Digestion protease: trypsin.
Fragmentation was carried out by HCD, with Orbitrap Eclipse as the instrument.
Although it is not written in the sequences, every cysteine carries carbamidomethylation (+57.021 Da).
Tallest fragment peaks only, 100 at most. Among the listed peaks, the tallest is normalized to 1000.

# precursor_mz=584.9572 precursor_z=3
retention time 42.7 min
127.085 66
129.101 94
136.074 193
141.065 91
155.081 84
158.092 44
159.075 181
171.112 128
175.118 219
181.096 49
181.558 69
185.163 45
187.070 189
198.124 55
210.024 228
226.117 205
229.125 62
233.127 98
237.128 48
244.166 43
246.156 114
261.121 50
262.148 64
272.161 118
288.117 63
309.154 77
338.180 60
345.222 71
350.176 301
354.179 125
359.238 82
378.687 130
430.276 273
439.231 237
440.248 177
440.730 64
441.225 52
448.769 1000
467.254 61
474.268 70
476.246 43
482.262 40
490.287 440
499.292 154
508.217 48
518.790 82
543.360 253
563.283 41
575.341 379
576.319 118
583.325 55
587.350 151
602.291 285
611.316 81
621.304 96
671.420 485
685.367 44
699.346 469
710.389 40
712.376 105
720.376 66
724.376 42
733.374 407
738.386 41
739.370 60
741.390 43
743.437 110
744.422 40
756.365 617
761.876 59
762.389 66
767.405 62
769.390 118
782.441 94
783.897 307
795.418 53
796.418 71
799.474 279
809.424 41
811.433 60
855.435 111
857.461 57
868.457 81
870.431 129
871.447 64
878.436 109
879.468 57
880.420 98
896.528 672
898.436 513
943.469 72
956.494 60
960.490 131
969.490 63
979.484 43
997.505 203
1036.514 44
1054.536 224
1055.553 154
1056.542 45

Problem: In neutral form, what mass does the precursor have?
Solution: 1751.850 Da, where the mass equals 3 times (m/z − 1.00728).

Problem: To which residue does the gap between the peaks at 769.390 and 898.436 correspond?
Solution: The step is 129.046; glutamate (E) has residue mass 129.043 and matches it.

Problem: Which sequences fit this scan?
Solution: GETPRVEEVGPYTYR 99%

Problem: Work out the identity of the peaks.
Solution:
y1+ 175.118
y2+ 338.180
y3+ 439.231
y4+ 602.291
y5+ 699.346
y5++ 350.176
y6+ 756.365
y6++ 378.687
y7+ 855.435
y12++ 733.374
y13++ 783.897
b2+ 187.070
b3+ 288.117
b7+ 769.390
b8+ 898.436
b9+ 997.505
y1-NH3+ 158.092
y12-H2O++ 724.376
b8-H2O+ 880.420
b9-H2O+ 979.484
b10-H2O+ 1036.514
a2+ 159.075
a7+ 741.390
a8+ 870.431
int. PRVEE 611.316
immonium Y 136.074